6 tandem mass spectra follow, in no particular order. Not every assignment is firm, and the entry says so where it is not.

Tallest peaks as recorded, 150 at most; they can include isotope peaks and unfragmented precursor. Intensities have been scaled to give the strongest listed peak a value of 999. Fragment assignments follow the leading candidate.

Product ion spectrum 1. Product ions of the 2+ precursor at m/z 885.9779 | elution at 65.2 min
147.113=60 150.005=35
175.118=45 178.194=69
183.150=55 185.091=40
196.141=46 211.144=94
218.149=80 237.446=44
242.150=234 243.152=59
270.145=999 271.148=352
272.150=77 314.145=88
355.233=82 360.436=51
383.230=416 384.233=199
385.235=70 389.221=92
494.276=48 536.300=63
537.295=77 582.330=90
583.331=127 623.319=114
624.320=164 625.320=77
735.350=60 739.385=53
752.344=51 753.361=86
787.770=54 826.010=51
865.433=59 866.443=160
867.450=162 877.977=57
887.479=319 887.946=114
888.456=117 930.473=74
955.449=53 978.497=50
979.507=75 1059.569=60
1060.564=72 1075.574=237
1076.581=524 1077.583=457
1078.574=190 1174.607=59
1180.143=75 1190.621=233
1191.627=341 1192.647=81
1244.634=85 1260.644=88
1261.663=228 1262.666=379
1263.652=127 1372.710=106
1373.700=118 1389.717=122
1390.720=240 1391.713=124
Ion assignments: 147.113 [y1 +K], 218.149 [y2 +A], 389.221 [y4 +GN], 623.319 [y6 +SF], 752.344 [y7 +E], 865.433 [y8 +L], 1075.574 [y10 +PI], 1260.644 [y12 +AN], 270.145 [b2 +(+27.99)-QL], 383.230 [b3 +L], 582.330 [b5 +QA], 242.150 [a2], 355.233 [a3], 314.145 [internal-QAN], 243.152 [a2 M+1], 271.148 [b2 M+1], 272.150 [b2 M+2], 384.233 [b3 M+1], 385.235 [b3 M+2]
Plausible peptides:
1. (+27.99)-QLLQANPILESFGNAK (probable, 90%)
PTMs: formylation on the N-terminus
Molecular formula: C79H127N21O25
Monoisotopic mass: 1769.9312 Da
Precursor mass error: +5.7 ppm
Intensity explained: 36%
Residues the ladder does not order: Q1-L2, P7-I8, S11-F12, G13-N14

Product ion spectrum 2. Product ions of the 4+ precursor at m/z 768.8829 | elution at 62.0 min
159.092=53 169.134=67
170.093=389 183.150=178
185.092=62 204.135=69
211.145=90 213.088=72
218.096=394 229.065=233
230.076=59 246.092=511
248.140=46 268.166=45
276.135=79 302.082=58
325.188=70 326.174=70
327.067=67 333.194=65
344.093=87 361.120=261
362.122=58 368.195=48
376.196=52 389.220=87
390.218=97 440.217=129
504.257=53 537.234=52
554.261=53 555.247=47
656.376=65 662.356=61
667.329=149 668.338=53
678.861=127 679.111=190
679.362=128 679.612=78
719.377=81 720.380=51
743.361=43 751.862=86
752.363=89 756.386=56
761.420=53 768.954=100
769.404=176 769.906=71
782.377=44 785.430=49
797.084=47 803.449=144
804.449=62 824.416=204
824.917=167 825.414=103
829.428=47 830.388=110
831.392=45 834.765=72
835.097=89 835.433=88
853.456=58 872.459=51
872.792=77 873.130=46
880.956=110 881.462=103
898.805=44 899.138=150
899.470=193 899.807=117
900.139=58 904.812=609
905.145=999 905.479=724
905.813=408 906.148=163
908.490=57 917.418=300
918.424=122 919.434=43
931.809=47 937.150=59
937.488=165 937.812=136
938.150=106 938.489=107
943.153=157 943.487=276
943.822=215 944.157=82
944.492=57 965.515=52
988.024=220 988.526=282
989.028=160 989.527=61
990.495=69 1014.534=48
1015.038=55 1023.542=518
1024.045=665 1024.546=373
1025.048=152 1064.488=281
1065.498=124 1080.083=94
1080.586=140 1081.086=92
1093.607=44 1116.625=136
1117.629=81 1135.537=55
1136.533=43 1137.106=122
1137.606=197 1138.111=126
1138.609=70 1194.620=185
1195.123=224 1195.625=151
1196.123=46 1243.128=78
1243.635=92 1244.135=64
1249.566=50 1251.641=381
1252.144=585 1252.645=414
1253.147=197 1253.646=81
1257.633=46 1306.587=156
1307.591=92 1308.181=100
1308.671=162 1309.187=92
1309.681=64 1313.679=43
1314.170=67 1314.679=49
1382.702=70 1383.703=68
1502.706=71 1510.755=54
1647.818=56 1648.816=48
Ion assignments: 204.135 [y1 +K(+57.02)], 390.218 [y2 +W], 719.377 [y5 +SEL], 965.515 [y7 +FV], 1093.607 [y8 +K], 1382.702 [y11 +SSD], 1510.755 [y12 +Q], 504.257 [y12^3], 1647.818 [y13 +H], 824.416 [y13^2], 880.956 [y14^2 +L], 937.488 [y15^2 +L], 988.024 [y16^2 +T], 1023.542 [y17^2 +A], 1080.083 [y18^2 +I], 1137.106 [y19^2 +N], 1194.620 [y20^2 +D], 1251.641 [y21^2 +N], 834.765 [y21^3], 1308.181 [y22^2 +L], 872.459 [y22^3], 904.812 [y23^3 +P], 678.861 [y23^4], 943.153 [y24^3 +D], 246.092 [b2 +NM], 361.120 [b3 +D], 752.363 [b20^3], 1014.534 [y17-H2O^2], 1243.128 [y21-NH3^2], 229.065 [b2-NH3], 344.093 [b3-NH3], 218.096 [a2], 183.150 [internal-PL-CO], 185.092 [internal-DP-CO], 211.145 [internal-PL], 213.088 [internal-DP], 230.076 [internal-ND], 325.188 [internal-PLN], 326.174 [internal-DPL], 440.217 [internal-DPLN], 554.261 [internal-PLNDN], 159.092 [imm. W], 362.122 [b3 M+1], 679.111 [y23^4 M+1], 679.362 [y23^4 M+2], 679.612 [y23^4 M+3], 720.380 [y5 M+1], 824.917 [y13^2 M+1], 825.414 [y13^2 M+2], 835.097 [y21^3 M+1], 835.433 [y21^3 M+2], 872.792 [y22^3 M+1], 873.130 [y22^3 M+2], 881.462 [y14^2 M+1], 905.145 [y23^3 M+1], 905.479 [y23^3 M+2], 905.813 [y23^3 M+3], 943.487 [y24^3 M+1], 943.822 [y24^3 M+2], 944.157 [y24^3 M+3], 988.526 [y16^2 M+1], 989.028 [y16^2 M+2], 989.527 [y16^2 M+3], 1015.038 [y17-H2O^2 M+1], 1024.045 [y17^2 M+1], 1024.546 [y17^2 M+2], 1025.048 [y17^2 M+3], 1080.586 [y18^2 M+1], 1081.086 [y18^2 M+2], 1137.606 [y19^2 M+1], 1138.111 [y19^2 M+2], 1138.609 [y19^2 M+3], 1195.123 [y20^2 M+1], 1195.625 [y20^2 M+2], 1196.123 [y20^2 M+3], 1243.635 [y21-NH3^2 M+1], 1244.135 [y21-NH3^2 M+2], 1252.144 [y21^2 M+1], 1252.645 [y21^2 M+2], 1253.147 [y21^2 M+3], 1308.671 [y22^2 M+1], 1383.703 [y11 M+1], 1648.816 [y13 M+1]
Plausible peptides:
1. NMDPLNDNIATLLHQSSDKFVSELWK(+57.02) (unlikely, 35%)
2. NMDPLNDNIATLLHQSSDKFVSE(+57.02)LWK (unlikely, 30%)
Same sequence; the site is what is uncertain.

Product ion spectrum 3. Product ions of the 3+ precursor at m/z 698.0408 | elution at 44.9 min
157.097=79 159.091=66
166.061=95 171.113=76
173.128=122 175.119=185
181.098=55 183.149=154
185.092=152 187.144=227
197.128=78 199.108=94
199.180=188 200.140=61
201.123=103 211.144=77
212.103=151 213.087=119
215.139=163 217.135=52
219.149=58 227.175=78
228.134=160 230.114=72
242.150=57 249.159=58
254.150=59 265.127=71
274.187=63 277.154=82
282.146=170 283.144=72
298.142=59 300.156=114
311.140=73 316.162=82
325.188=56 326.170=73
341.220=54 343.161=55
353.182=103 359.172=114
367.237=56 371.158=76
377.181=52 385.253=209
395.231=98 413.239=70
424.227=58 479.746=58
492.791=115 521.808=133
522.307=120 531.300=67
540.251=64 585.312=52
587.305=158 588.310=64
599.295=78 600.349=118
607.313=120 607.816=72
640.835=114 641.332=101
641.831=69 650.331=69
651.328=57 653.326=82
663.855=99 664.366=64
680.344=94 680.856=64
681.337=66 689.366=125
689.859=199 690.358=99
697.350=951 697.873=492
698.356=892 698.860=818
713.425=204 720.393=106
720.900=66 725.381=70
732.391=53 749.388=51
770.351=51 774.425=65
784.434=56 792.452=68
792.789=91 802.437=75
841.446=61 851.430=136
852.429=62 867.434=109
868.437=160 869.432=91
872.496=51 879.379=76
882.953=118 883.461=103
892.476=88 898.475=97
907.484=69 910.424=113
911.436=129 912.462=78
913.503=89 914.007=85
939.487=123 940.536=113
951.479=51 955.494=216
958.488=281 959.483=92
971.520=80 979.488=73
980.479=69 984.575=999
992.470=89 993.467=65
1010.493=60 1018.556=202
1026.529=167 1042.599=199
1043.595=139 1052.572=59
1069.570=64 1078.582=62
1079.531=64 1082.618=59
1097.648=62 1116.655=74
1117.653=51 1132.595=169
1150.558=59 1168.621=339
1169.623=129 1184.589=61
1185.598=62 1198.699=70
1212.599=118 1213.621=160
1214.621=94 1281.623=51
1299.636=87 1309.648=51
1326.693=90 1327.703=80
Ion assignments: 587.305 [y5], 971.520 [y9], 1213.621 [y12 +GNA], 607.313 [y12^2], 1326.693 [y13 +I], 663.855 [y13^2], 720.393 [y14^2 +L], 230.114 [b2 +(+57.02)-AT], 377.181 [b3 +F], 540.251 [b4 +Y], 653.326 [b5 +L], 212.103 [b2-H2O], 359.172 [b3-H2O], 907.484 [b17-NH3^2], 588.310 [y5 M+1], 607.816 [y12^2 M+1], 720.900 [y14^2 M+1], 1214.621 [y12 M+1], 1327.703 [y13 M+1]
Plausible peptides:
1. (+57.02)-ATFYLLIGNANAAKPDLDK (unlikely, 35%)

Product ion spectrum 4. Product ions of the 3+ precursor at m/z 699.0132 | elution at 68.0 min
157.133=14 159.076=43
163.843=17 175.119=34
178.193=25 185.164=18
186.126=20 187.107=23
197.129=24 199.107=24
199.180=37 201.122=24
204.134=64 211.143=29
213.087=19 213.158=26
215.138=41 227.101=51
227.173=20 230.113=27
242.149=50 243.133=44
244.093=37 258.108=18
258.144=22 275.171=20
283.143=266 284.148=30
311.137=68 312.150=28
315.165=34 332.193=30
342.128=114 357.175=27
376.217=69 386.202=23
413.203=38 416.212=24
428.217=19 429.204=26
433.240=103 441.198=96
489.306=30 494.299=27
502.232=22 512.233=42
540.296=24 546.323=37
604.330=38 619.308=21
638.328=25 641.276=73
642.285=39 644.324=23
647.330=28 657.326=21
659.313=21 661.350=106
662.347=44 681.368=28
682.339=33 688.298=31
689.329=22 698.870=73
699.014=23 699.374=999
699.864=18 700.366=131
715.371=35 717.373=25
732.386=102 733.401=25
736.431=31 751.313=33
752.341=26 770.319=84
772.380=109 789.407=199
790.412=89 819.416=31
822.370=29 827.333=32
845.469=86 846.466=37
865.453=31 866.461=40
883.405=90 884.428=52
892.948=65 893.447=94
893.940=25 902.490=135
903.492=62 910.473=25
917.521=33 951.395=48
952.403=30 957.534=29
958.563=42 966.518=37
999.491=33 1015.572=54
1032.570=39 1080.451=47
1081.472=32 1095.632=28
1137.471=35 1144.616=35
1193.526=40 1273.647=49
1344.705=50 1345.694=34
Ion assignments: 204.134 [y1 +K(+57.02)], 332.193 [y2 +Q], 433.240 [y3 +T], 546.323 [y4 +I], 661.350 [y5 +D], 789.407 [y6 +Q], 902.490 [y7 +I], 1015.572 [y8 +L], 1144.616 [y9 +E], 1273.647 [y10 +E], 1344.705 [y11 +A], 892.948 [y15^2], 311.137 [b2 +FY], 822.370 [b7], 951.395 [b8 +E], 1080.451 [b9 +E], 1193.526 [b10 +L], 187.107 [y1-NH3], 315.165 [y2-NH3], 416.212 [y3-NH3], 644.324 [y5-NH3], 772.380 [y6-NH3], 386.202 [y6-H2O^2], 884.428 [y15-NH3^2], 283.143 [a2], 699.014 [p^3], 342.128 [internal-PED], 357.175 [internal-IQD], 441.198 [internal-PEDV], 512.233 [internal-PEDVA], 641.276 [internal-PEDVAE], 284.148 [a2 M+1], 642.285 [internal-PEDVAE M+1], 790.412 [y6 M+1], 893.447 [y15^2 M+1], 903.492 [y7 M+1], 952.403 [b8 M+1]
Plausible peptides:
1. FYPEDVAEELIQDITQK(+57.02) (likely, 75%)

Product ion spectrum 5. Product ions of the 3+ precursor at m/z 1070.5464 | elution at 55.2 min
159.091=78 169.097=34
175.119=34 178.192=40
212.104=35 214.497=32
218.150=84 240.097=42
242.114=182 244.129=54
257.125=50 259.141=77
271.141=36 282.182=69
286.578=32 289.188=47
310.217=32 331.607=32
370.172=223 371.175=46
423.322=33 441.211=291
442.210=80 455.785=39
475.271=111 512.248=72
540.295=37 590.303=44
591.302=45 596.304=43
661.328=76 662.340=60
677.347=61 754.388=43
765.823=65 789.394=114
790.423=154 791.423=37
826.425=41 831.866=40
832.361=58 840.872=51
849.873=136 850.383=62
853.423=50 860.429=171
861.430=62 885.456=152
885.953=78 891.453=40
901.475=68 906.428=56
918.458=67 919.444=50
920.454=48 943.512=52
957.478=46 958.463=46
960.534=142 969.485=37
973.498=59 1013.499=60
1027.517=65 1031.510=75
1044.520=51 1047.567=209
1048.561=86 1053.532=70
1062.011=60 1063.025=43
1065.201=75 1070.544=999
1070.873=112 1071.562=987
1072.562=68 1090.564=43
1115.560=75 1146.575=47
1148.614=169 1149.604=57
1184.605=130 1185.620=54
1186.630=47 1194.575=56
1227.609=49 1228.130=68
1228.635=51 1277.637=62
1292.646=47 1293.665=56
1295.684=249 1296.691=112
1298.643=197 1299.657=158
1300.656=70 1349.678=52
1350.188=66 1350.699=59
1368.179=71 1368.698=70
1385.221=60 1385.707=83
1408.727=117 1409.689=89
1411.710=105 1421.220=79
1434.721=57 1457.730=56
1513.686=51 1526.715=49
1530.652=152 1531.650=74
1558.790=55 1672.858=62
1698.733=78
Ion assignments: 218.150 [y2 +AK], 289.188 [y3 +A], 475.271 [y4 +W], 590.303 [y5 +D], 661.328 [y6 +A], 789.394 [y7 +Q], 860.429 [y8 +A], 973.498 [y9 +L], 1184.605 [y11 +NP], 1298.643 [y12 +N], 1411.710 [y13 +I], 1558.790 [y14 +F], 1672.858 [y15 +N], 1227.609 [y21^2], 919.444 [b8], 1409.689 [b12], 826.425 [b14^2 +KN], 1013.499 [b17^2 +FIN], 1368.179 [b24^2], 1053.532 [y10-NH3], 370.172 [b7-NH3^2], 1277.637 [b11-NH3], 1062.011 [b18-NH3^2], 1070.544 [p^3], 271.141 [internal-QAA], 282.182 [internal-PLA], 596.304 [internal-PLAQAD], 159.091 [imm. W], 861.430 [y8 M+1], 920.454 [b8 M+1], 1070.873 [p^3 M+1], 1299.657 [y12 M+1], 1300.656 [y12 M+2]
Plausible peptides:
1. AQQAADK(+43.01)YLYVDKNFINNPLAQADWAAK (likely, 75%)
2. (+43.01)-AQQAADKYLYVDKNFINNPLAQADWAAK (unlikely, 10%)
Same sequence; the site is what is uncertain.

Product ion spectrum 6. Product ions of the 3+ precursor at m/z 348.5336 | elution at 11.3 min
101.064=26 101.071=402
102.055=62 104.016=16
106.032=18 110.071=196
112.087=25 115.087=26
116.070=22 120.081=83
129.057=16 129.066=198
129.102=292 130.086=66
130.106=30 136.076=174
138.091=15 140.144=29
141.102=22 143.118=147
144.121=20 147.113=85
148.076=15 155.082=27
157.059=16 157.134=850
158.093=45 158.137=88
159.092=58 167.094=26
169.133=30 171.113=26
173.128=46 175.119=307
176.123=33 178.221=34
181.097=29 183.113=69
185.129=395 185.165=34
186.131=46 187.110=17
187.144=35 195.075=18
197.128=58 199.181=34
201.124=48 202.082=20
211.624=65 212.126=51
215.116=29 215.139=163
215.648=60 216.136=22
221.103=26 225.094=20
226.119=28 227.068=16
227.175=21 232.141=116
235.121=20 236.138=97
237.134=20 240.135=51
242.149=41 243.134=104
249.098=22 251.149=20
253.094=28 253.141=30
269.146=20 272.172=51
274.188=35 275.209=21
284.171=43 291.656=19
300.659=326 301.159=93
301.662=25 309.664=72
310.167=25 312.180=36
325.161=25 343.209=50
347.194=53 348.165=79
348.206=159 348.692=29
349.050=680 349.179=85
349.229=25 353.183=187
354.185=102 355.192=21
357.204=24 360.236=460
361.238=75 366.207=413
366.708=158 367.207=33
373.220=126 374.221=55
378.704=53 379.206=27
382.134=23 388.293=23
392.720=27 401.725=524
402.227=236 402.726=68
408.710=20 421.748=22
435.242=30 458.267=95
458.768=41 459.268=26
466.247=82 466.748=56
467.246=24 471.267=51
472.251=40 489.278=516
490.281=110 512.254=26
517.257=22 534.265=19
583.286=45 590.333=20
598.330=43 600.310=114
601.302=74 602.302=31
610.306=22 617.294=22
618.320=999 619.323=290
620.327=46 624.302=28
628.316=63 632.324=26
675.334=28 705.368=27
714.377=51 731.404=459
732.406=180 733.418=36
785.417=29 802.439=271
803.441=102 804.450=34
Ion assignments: 175.119 [y1 +R], 360.236 [y2 +K(+57.02)], 489.278 [y3 +E], 618.320 [y4 +E], 309.664 [y4^2], 731.404 [y5 +L], 366.207 [y5^2], 802.439 [y6 +A], 401.725 [y6^2], 458.267 [y7^2 +L], 129.066 [b2 +GA], 242.149 [b3 +L], 435.242 [b8^2], 158.093 [y1-NH3], 343.209 [y2-NH3], 471.267 [y3-H2O], 472.251 [y3-NH3], 236.138 [y3-H2O^2], 600.310 [y4-H2O], 300.659 [y4-H2O^2], 714.377 [y5-NH3], 357.204 [y5-H2O^2], 785.417 [y6-NH3], 392.720 [y6-H2O^2], 101.071 [a2], 157.134 [internal-AL-CO], 185.129 [internal-AL], 215.139 [internal-LE-CO], 243.134 [internal-LE], 102.055 [imm. E], 112.087 [imm. R-NH3], 158.137 [internal-AL-CO M+1], 176.123 [y1 M+1], 186.131 [internal-AL M+1], 301.159 [y4-H2O^2 M+1], 301.662 [y4-H2O^2 M+2], 310.167 [y4^2 M+1], 361.238 [y2 M+1], 366.708 [y5^2 M+1], 367.207 [y5^2 M+2], 402.227 [y6^2 M+1], 402.726 [y6^2 M+2], 458.768 [y7^2 M+1], 459.268 [y7^2 M+2], 490.281 [y3 M+1], 619.323 [y4 M+1], 620.327 [y4 M+2], 732.406 [y5 M+1], 803.441 [y6 M+1], 804.450 [y6 M+2]
Plausible peptides:
1. GALALEEK(+57.02)R (likely, 75%)

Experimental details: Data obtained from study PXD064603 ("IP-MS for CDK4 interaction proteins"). In terms of species, the sample is from Homo sapiens. Sample conditions: strain: HEK-293T; material: cells; genotype: Flag empty vector; treatment: anti-Flag immunoprecipitation; time: 48 h after transfection; extract: Flag M2-agarose pull-down, SDS-PAGE. Enzymatic digestion was performed using trypsin. Spectra were recorded on Orbitrap Fusion Lumos using HCD fragmentation.